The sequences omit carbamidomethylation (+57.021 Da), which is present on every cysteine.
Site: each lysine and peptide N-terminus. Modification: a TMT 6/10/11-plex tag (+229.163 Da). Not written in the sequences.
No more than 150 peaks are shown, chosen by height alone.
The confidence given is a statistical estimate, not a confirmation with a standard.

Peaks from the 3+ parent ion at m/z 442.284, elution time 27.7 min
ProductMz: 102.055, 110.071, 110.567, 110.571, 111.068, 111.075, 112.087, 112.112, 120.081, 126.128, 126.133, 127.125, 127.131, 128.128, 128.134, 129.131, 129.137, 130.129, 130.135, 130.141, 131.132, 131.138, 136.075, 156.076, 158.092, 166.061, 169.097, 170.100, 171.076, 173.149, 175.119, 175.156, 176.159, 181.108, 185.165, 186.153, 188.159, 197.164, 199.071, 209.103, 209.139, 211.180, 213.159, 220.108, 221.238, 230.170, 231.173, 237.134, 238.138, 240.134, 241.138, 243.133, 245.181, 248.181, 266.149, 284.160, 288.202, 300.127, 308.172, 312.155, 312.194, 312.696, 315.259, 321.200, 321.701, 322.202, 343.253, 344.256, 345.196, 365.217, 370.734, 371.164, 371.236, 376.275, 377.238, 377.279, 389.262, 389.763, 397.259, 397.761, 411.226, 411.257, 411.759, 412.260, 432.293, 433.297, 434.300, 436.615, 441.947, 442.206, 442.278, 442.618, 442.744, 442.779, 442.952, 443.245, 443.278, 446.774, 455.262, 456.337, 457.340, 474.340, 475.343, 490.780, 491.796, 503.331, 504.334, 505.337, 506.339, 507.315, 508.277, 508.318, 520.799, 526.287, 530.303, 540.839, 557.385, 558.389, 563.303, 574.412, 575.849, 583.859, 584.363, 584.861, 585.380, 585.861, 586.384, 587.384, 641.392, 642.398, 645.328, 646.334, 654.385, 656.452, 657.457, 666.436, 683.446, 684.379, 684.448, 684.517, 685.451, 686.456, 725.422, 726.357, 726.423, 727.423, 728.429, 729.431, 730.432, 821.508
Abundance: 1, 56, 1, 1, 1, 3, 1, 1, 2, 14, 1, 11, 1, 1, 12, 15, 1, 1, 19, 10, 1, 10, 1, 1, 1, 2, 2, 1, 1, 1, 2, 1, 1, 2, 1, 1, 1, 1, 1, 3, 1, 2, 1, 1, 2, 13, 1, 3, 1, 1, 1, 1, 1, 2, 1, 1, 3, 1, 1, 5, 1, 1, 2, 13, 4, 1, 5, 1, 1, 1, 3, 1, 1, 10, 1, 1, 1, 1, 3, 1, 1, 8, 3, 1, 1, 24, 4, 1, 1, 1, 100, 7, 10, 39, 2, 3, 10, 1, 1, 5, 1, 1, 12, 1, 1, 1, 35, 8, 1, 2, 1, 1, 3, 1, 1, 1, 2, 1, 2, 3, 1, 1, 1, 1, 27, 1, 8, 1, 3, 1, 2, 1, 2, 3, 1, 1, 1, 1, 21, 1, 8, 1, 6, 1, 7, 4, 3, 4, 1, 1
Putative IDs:
- ILEVHAGK: 0.99
Calculated mass: 1323.8280 Da; Share of listed intensity explained: 57%; Bond coverage: 7 of 7; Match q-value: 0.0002; Protein match: ATP-dependent zinc metalloprotease FtsH (ftsH, A0ABX6NET4); Location: 331-338
Ion assignments: 102.055 (imm(E)), 110.071 (imm(H)), 126.128 (tag reporter), 126.133 (tag reporter), 127.125 (tag reporter), 127.131 (tag reporter), 128.128 (tag reporter), 128.134 (tag reporter), 129.131 (tag reporter), 129.137 (tag reporter), 130.129 (tag reporter), 130.135 (tag reporter), 130.141 (tag reporter), 131.132 (tag reporter), 131.138 (tag reporter), 181.108 (int HA-CO), 209.103 (int HA), 209.139 (int VH-CO), 230.170 (whole tag), 231.173 (whole tag isotope), 237.134 (int VH), 238.138 (int VH isotope), 243.133 (int LE), 308.172 (int VHA), 315.259 (a1), 321.200 (y4^2), 321.701 (y4^2 isotope), 322.202 (y4^2 2nd isotope), 343.253 (b1), 344.256 (b1 isotope), 370.734 (y5^2), 371.236 (y5^2 isotope), 376.275 (y1), 377.279 (y1 isotope), 411.257 (b5^2), 411.759 (b5^2 isotope), 412.260 (b5^2 2nd isotope), 433.297 (y2), 434.300 (y2 isotope), 446.774 (b6^2), 456.337 (b2), 457.340 (b2 isotope), 491.796 (y7^2), 504.334 (y3), 505.337 (y3 isotope), 506.339 (y3 2nd isotope), 557.385 (a3), 558.389 (a3 isotope), 585.380 (b3), 586.384 (b3 isotope), 587.384 (b3 2nd isotope), 641.392 (y4), 642.398 (y4 isotope), 656.452 (a4), 657.457 (a4 isotope), 666.436 (b4-H2O), 684.448 (b4), 685.451 (b4 isotope), 686.456 (b4 2nd isotope), 821.508 (b5)

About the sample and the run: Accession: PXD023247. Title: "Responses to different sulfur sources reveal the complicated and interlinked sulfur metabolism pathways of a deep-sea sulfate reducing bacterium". Sample: Oceanidesulfovibrio marinus. Proteins were cut into peptides with trypsin. The fragmentation method was HCD, and the measurements were made on Q Exactive Plus.